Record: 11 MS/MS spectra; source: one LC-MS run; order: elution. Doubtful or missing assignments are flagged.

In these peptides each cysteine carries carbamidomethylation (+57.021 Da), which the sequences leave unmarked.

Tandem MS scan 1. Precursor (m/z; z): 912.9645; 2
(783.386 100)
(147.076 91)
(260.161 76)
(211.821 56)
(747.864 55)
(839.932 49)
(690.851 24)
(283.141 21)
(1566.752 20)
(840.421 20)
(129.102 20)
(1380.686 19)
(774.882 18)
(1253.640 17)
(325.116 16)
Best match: KKPNAPANDASASGAGGAIQ - 60%
Assigned peaks: y1 = 147.076; y2 = 260.161; b15 = 1380.686; b15++ = 690.851; b17++ = 747.864; b18++ = 783.386; b19++ = 839.932; PNA internal = 283.141

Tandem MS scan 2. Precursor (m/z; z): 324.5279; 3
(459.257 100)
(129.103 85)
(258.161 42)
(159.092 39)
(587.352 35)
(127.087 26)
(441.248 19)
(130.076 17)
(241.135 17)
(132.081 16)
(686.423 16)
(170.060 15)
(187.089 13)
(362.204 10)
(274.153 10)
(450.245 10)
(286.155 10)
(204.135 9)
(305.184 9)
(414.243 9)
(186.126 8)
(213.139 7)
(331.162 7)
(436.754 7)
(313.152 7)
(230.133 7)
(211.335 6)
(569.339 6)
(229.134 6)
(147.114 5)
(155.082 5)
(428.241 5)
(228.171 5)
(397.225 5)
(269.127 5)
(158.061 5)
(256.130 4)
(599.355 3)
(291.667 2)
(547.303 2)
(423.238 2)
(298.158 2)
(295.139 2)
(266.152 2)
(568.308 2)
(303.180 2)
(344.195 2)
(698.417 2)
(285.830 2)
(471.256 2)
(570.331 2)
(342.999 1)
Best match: VWVKPGTGK - 99%
Assigned peaks: y1 = 147.114; y2 = 204.135; y3 = 305.184; y4 = 362.204; y5 = 459.257; y5++ = 230.133; y6 = 587.352; y7 = 686.423; y8++ = 436.754; b2 = 286.155; y1-H2O = 129.103; y2-H2O = 186.126; y4-H2O = 344.195; y5-H2O = 441.248; y6-H2O = 569.339; y6-NH3 = 570.331; y8-NH3++ = 428.241; a2 = 258.161; PG-CO internal = 127.087; PG internal = 155.082; VK internal = 228.171; PGT internal = 256.130; PGTG internal = 313.152; imm W = 159.092

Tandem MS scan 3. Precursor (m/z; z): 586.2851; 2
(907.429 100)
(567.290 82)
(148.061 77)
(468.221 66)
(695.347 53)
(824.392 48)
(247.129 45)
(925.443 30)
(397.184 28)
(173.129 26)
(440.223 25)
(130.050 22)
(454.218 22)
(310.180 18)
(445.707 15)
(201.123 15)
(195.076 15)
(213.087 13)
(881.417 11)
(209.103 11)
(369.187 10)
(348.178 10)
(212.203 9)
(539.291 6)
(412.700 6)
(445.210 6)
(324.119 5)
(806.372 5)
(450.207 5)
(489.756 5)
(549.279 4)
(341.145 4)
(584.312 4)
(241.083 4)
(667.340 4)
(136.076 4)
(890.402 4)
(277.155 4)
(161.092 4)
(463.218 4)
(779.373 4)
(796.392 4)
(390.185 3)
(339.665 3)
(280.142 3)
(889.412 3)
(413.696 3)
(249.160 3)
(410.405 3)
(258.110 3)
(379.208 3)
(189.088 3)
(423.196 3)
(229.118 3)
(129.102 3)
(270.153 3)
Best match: STAHAVQETVE - 99%
Assigned peaks: y1 = 148.061; y2 = 247.129; y3 = 348.178; b2 = 189.088; b4 = 397.184; b5 = 468.221; b6 = 567.290; b7 = 695.347; b8 = 824.392; b8++ = 412.700; b9 = 925.443; y1-H2O = 130.050; y2-H2O = 229.118; b5-H2O = 450.207; b6-H2O = 549.279; b7-NH3++ = 339.665; b9-H2O = 907.429; b9-H2O++ = 454.218; a2 = 161.092; a4 = 369.187; a5 = 440.223; a8 = 796.392; TV-CO internal = 173.129; TV internal = 201.123; AH internal = 209.103; QE internal = 258.110; AHA internal = 280.142; AHAV internal = 379.208

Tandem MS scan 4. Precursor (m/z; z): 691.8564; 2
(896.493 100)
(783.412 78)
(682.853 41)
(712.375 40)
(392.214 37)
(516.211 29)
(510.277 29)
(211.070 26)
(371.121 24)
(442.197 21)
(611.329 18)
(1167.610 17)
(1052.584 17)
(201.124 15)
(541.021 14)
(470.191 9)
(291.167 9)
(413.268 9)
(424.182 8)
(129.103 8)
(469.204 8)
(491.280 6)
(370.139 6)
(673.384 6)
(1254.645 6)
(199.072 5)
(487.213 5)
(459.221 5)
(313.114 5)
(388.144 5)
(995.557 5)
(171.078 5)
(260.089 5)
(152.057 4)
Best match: QSDGVLATTPHTR - 99%
Assigned peaks: y4 = 510.277; y5 = 611.329; y6 = 712.375; y7 = 783.412; y7++ = 392.214; y8 = 896.493; y9 = 995.557; y10 = 1052.584; y11 = 1167.610; y12 = 1254.645; b4 = 388.144; b5 = 487.213; b2-NH3 = 199.072; b3-H2O = 313.114; b4-H2O = 370.139; b4-NH3 = 371.121; b5-H2O = 469.204; b5-NH3 = 470.191; a5 = 459.221; precursor-H2O++ = 682.853; SDG internal = 260.089

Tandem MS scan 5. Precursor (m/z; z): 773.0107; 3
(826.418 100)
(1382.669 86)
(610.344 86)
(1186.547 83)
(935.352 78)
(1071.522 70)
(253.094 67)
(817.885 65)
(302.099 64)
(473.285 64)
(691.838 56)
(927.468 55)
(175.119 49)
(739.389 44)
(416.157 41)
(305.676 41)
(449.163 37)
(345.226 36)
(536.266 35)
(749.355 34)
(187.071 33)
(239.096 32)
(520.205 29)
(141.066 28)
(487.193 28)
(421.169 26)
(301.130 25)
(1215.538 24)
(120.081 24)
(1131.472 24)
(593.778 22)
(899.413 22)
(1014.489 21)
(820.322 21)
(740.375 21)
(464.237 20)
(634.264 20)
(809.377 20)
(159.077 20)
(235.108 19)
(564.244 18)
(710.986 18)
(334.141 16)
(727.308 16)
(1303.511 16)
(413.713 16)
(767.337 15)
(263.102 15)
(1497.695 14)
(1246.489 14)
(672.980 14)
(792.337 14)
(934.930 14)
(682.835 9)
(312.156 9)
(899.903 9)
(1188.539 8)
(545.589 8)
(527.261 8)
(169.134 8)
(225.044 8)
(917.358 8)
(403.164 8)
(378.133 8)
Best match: ADDFAYHDPVDGSTSEHQGIR - 99%
Assigned peaks: y1 = 175.119; y3 = 345.226; y4 = 473.285; y5 = 610.344; y5++ = 305.676; y6 = 739.389; y7 = 826.418; y7++ = 413.713; y8 = 927.468; y8++ = 464.237; y9 = 1014.489; y10 = 1071.522; y10++ = 536.266; y11 = 1186.547; y11++ = 593.778; y13 = 1382.669; y13++ = 691.838; y14 = 1497.695; y14++ = 749.355; y15++ = 817.885; y16++ = 899.413; y17++ = 934.930; y19+++ = 710.986; b2 = 187.071; b3 = 302.099; b4 = 449.163; b5 = 520.205; b7 = 820.322; b8 = 935.352; b10 = 1131.472; y10-H2O++ = 527.261; y13-H2O++ = 682.835; a2 = 159.077; a4 = 421.169; a7 = 792.337; precursor-NH3+++ = 767.337; AY internal = 235.108; HD internal = 253.094; DF internal = 263.102; YH internal = 301.130; DPV internal = 312.156; DFA internal = 334.141; DDF internal = 378.133; YHD internal = 416.157; AYHD internal = 487.193; imm F = 120.081

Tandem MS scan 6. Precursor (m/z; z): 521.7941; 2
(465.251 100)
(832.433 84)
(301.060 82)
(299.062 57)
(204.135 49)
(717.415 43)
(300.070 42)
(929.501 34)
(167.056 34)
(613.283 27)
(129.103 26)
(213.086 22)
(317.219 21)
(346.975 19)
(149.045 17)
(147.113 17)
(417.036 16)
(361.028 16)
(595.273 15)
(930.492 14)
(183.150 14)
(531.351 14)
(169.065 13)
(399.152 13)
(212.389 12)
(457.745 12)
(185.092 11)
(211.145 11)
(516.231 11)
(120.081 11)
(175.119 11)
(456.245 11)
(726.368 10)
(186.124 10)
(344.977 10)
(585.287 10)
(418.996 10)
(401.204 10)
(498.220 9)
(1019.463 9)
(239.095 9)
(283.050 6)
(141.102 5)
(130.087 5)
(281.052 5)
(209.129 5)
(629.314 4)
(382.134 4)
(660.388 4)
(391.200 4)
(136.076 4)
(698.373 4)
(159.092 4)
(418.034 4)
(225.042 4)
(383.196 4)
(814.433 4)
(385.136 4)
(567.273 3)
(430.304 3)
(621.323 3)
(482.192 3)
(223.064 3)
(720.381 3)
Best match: LPDGETLIGK - 99%
Assigned peaks: y1 = 147.113; y2 = 204.135; y3 = 317.219; y4 = 430.304; y5 = 531.351; y6 = 660.388; y7 = 717.415; y8 = 832.433; y9 = 929.501; y9++ = 465.251; b2 = 211.145; b4 = 383.196; b6 = 613.283; b7 = 726.368; y1-H2O = 129.103; y1-NH3 = 130.087; y2-H2O = 186.124; y8-H2O = 814.433; y9-H2O++ = 456.245; b6-H2O = 595.273; a2 = 183.150; a6 = 585.287; a7 = 698.373; PD-CO internal = 185.092; PD internal = 213.086; PDGE internal = 399.152; GETL internal = 401.204

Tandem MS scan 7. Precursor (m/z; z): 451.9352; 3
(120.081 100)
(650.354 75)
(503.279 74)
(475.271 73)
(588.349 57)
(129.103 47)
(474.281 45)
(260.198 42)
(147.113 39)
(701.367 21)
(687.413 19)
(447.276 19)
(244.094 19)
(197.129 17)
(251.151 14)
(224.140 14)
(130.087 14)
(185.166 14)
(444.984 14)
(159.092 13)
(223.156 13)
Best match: QLLHLVFGGELK - 90%
Assigned peaks: y1 = 147.113; y2 = 260.198; y5 = 503.279; y6 = 650.354; y1-H2O = 129.103; y1-NH3 = 130.087; b2-H2O = 224.140; b4-H2O = 474.281; b4-NH3 = 475.271; b5-NH3 = 588.349; b6-NH3 = 687.413; LH-CO internal = 223.156; GGE internal = 244.094; LH internal = 251.151; imm F = 120.081

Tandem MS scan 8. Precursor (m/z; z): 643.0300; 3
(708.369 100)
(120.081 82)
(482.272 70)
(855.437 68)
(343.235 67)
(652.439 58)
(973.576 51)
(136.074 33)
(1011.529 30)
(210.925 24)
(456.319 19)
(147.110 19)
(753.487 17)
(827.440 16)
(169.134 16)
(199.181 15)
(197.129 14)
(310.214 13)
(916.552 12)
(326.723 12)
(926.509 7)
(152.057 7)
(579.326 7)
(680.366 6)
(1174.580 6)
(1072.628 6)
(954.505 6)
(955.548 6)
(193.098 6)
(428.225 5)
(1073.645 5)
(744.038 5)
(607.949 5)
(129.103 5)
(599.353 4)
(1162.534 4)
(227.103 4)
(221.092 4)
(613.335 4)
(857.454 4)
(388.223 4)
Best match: RIPDPEFVGYTPVLPVK - 99%
Assigned peaks: y3 = 343.235; y4 = 456.319; y6 = 652.439; y6++ = 326.723; y7 = 753.487; y8 = 916.552; y9 = 973.576; b4 = 482.272; b5 = 579.326; b6 = 708.369; b7 = 855.437; b7++ = 428.225; b8 = 954.505; b9 = 1011.529; b10 = 1174.580; y1-H2O = 129.103; a7 = 827.440; a8 = 926.509; PV-CO internal = 169.134; GY-CO internal = 193.098; PV internal = 197.129; GY internal = 221.092; PE internal = 227.103; PVL internal = 310.214; imm F = 120.081; imm Y = 136.074

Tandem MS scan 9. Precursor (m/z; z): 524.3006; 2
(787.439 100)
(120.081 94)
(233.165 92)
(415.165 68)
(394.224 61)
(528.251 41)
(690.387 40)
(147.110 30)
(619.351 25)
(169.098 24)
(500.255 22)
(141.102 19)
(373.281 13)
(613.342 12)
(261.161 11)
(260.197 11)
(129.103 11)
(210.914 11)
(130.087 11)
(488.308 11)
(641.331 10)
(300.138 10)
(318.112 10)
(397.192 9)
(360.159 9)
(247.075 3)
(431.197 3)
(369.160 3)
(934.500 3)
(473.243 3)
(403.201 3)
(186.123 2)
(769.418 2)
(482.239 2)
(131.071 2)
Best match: IFPAMDILK - 99%
Assigned peaks: y1 = 147.110; y2 = 260.197; y3 = 373.281; y4 = 488.308; y5 = 619.351; y6 = 690.387; y7 = 787.439; y7++ = 394.224; y8 = 934.500; b2 = 261.161; y1-H2O = 129.103; y1-NH3 = 130.087; a2 = 233.165; PA-CO internal = 141.102; PA internal = 169.098; MD internal = 247.075; PAM internal = 300.138; AMD internal = 318.112; MDI internal = 360.159; PAMD internal = 415.165; AMDI internal = 431.197; MDIL internal = 473.243; PAMDI internal = 528.251; PAMDIL internal = 641.331; imm F = 120.081

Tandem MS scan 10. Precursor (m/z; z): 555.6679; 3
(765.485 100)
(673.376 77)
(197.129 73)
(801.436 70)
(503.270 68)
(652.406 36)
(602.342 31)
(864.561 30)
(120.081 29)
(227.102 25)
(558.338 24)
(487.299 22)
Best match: KPLELAIVQAVAAWR - 90%
Assigned peaks: y4 = 503.270; y5 = 602.342; y6 = 673.376; y7 = 801.436; b6 = 652.406; b7 = 765.485; b8 = 864.561

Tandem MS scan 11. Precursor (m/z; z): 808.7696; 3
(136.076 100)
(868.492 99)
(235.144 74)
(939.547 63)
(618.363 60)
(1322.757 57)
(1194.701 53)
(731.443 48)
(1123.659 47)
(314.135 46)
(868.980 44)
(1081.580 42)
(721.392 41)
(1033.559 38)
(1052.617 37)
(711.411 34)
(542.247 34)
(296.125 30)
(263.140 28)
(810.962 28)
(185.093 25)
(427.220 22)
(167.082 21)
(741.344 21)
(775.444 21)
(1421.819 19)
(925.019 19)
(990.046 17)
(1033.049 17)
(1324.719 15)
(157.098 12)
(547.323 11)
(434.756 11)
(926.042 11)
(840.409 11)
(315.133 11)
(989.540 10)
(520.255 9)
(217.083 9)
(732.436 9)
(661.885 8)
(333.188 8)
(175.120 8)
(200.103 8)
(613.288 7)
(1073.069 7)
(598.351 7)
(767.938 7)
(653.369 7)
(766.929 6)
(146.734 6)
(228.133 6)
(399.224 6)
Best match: VYPSELDAQVQAALAHIATLTGR - 99%
Assigned peaks: y1 = 175.120; y3 = 333.188; y5 = 547.323; y6 = 618.363; y7 = 731.443; y8 = 868.492; y8++ = 434.756; y9 = 939.547; y10 = 1052.617; y11 = 1123.659; y12 = 1194.701; y13 = 1322.757; y13++ = 661.885; y14 = 1421.819; y14++ = 711.411; y15++ = 775.444; y16++ = 810.962; y18++ = 925.019; y19++ = 989.540; y20++ = 1033.049; y21++ = 1081.580; y21+++ = 721.392; b2 = 263.140; y13-NH3++ = 653.369; y15-NH3++ = 766.929; y21-NH3++ = 1073.069; a2 = 235.144; PS-CO internal = 157.098; PS-H2O internal = 167.082; PS internal = 185.093; AQ internal = 200.103; SE internal = 217.083; QV internal = 228.133; PSE-H2O internal = 296.125; PSE internal = 314.135; PSEL internal = 427.220; PSELD internal = 542.247; PSELDA internal = 613.288; imm Y = 136.076; y19++ isotope = 990.046; y20++ isotope = 1033.559

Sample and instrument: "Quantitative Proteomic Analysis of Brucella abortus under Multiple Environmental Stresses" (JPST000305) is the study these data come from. Organism of origin: Brucella abortus. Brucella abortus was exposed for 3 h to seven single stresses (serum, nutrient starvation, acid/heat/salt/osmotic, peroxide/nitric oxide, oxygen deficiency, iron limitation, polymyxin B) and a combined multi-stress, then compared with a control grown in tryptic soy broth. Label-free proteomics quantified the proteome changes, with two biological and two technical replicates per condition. Conditions of this sample: strain: 104-M; material: cells. Digest: trypsin. Spectra were acquired on Q Exactive.